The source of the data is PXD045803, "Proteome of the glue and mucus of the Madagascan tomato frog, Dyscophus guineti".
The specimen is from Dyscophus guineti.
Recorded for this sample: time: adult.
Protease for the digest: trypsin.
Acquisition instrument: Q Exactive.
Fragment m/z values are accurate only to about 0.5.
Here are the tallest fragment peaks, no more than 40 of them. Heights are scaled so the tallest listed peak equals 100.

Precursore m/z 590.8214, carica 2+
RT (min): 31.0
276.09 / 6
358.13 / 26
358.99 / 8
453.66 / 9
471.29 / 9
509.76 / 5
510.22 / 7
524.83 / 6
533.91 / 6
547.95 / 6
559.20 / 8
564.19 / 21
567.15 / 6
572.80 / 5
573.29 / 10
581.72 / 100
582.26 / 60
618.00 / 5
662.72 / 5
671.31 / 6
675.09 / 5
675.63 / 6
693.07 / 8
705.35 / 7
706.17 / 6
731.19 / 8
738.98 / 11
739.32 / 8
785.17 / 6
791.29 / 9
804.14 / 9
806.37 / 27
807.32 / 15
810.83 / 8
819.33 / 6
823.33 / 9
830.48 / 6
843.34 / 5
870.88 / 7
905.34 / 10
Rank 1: QFVTSFLPNK
How sure: 0.99
Precursor mass error: -0.5 ppm | Share of listed intensity explained: 44% | Cleavages seen: 5 of 9 | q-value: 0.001 | From protein: PRIT domain-containing protein (A0AAU7BBB6) | Protein positions: 2006-2015 | Observed mass: 1179.628 Da | Order taken from the database: Q1-F2, S5-F6, P8-K10
Interpreted peaks: 276.09 [b2] | 358.13 [y3 or b3-17] | 453.66 [y8^2+] | 471.29 [y4] | 581.72 [prec-18^2+] | 705.35 [y6] | 806.37 [y7] | 807.32 [y7 isotope] | 823.33 [b7] | 905.34 [y8]